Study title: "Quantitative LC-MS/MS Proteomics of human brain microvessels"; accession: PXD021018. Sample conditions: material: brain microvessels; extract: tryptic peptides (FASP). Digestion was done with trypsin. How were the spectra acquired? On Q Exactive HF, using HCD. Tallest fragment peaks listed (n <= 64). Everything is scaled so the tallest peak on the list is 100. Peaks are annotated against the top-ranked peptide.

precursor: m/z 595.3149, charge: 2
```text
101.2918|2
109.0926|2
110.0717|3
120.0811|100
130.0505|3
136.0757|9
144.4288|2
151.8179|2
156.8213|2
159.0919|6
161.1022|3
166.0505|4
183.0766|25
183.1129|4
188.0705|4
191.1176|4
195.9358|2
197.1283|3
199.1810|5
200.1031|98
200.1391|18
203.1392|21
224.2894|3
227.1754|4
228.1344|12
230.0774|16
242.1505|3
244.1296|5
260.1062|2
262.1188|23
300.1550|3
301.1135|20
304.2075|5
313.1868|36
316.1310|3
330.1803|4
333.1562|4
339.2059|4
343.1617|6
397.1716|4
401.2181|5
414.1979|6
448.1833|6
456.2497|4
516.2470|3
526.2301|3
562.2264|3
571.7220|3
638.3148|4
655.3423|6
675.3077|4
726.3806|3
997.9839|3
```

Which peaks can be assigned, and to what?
[(203.1392, "y(2) +LA"), (200.1031, "b(2) +AQ"), (313.1868, "b(3) +I"), (655.3423, "b(6) +IND"), (726.3806, "b(7) +A"), (300.1550, "y(3)-NH3"), (183.0766, "b(2)-NH3"), (638.3148, "b(6)-NH3"), (199.1810, "internal-II-CO"), (200.1391, "internal-IN-CO"), (227.1754, "internal-II"), (228.1344, "internal-IN"), (230.0774, "internal-ND"), (242.1505, "internal-QI"), (262.1188, "internal-FN"), (301.1135, "internal-NDA"), (333.1562, "internal-AFN"), (343.1617, "internal-IND"), (414.1979, "internal-INDA"), (448.1833, "internal-NDAF"), (120.0811, "F immonium")]

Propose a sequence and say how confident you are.
1) AQIINDAFNLA (firm)